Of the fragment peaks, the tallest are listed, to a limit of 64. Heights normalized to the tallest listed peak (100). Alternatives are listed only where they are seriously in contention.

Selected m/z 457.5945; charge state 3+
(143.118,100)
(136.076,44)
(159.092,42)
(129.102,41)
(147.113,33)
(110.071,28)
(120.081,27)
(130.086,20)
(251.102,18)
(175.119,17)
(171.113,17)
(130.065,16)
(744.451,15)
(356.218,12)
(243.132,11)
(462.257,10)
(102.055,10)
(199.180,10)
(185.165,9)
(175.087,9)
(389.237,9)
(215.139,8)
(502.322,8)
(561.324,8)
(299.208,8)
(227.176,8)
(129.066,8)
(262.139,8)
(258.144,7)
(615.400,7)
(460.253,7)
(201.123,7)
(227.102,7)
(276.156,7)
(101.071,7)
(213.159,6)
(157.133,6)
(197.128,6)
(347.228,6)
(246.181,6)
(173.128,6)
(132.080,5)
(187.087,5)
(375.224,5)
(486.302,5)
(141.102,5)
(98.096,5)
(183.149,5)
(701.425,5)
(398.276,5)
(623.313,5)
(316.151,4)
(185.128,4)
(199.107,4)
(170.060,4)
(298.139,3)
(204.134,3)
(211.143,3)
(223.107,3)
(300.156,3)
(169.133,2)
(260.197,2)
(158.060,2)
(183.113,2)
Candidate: [Carbamidomethyl]-LKVPEWVDTVK (high)
Chemical formula: C64H103N15O18; Precursor error: +0.8 ppm; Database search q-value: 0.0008; From protein: Small ribosomal subunit protein eS19 (RPS19, P39019); Residues: 28-38; Neutral mass: 1369.762 Da; Order not shown by the fragments: P4-W6
Peak assignments:
(143.118,100) = a1
(136.076,44) = none
(159.092,42) = immonium W
(129.102,41) = y1-H2O
(147.113,33) = y1
(110.071,28) = none
(120.081,27) = none
(130.086,20) = y1-NH3
(251.102,18) = none
(175.119,17) = none
(171.113,17) = b1
(130.065,16) = none
(744.451,15) = none
(356.218,12) = none
(243.132,11) = none
(462.257,10) = y4
(102.055,10) = immonium E
(199.180,10) = none
(185.165,9) = none
(175.087,9) = none
(389.237,9) = none
(215.139,8) = none
(502.322,8) = none
(561.324,8) = y5
(299.208,8) = b2
(227.176,8) = none
(129.066,8) = none
(262.139,8) = none
(258.144,7) = none
(615.400,7) = none
(460.253,7) = none
(201.123,7) = none
(227.102,7) = none
(276.156,7) = none
(101.071,7) = none
(213.159,6) = none
(157.133,6) = none
(197.128,6) = none
(347.228,6) = y3
(246.181,6) = y2
(173.128,6) = none
(132.080,5) = none
(187.087,5) = none
(375.224,5) = none
(486.302,5) = none
(141.102,5) = b2-H2O(2+)
(98.096,5) = none
(183.149,5) = none
(701.425,5) = none
(398.276,5) = b3
(623.313,5) = none
(316.151,4) = internal VDT
(185.128,4) = none
(199.107,4) = none
(170.060,4) = none
(298.139,3) = internal VDT-H2O
(204.134,3) = none
(211.143,3) = none
(223.107,3) = none
(300.156,3) = none
(169.133,2) = none
(260.197,2) = none
(158.060,2) = none
(183.113,2) = none

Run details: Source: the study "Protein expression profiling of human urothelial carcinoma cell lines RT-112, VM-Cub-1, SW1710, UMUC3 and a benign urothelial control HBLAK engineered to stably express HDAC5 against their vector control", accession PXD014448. The sample material stems from Homo sapiens. Experimental condition: strain: SW1710; material: cultured cells; genotype: HDAC5 overexpression (lentiviral); health: urothelial carcinoma; medium: DMEM GlutaMAX with 10% fetal calf serum. Peptides were generated by digestion with trypsin. MS instrument: Q Exactive | fragmentation: HCD.